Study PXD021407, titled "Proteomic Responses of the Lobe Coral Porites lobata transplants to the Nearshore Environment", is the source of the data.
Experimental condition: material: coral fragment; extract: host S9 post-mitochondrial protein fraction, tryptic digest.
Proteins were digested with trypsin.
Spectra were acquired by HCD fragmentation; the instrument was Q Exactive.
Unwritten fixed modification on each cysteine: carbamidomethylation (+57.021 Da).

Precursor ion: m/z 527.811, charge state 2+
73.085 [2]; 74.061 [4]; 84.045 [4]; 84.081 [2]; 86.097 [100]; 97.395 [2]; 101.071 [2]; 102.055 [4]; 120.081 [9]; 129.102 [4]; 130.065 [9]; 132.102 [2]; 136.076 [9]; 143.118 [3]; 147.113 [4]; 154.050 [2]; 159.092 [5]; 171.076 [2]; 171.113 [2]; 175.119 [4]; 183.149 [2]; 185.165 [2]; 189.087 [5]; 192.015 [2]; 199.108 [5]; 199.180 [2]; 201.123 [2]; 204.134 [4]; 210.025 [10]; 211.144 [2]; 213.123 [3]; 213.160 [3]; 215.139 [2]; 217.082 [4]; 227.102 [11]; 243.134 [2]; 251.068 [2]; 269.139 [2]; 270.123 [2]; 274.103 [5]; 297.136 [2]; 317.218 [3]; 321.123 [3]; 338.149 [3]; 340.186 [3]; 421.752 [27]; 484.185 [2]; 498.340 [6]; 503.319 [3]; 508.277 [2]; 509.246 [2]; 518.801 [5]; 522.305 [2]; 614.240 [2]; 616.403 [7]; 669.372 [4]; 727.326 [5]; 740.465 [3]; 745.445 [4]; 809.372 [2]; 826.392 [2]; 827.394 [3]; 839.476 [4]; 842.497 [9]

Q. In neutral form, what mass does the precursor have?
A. By the relation M = (m/z − 1.00728) × 2, M is 1053.607 Da.

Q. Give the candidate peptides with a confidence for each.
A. (ac)-AVPEISVLGK, probability 99%

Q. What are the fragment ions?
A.
84.045 imm E-H2O
84.081 imm K-NH3
86.097 imm L/I
102.055 imm E
129.102 y1-H2O
143.118 int(LG-CO)
147.113 y1
171.113 int(LG)
185.165 int(VL-CO)
199.108 int(PE-CO)
201.123 int(IS)
204.134 y2
213.123 b2
213.160 int(VL)
215.139 int(EI-CO)
227.102 int(PE)
243.134 int(EI)
317.218 y3
340.186 int(PEI)
421.752 y8 2+
503.319 y5
518.801 parent-H2O 2+
616.403 y6
745.445 y7
842.497 y8

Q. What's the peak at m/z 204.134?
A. The peak at m/z 204.134 comes from y2, that is, the last 2 residues (GK), charge 1+.

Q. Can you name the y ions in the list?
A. y1, y2, y3, y5, y6, y7 and y8.

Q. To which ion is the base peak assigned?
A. Ion: imm L/I. m/z: 86.097. Corresponds to the immonium ion of leucine or isoleucine.

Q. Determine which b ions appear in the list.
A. b2.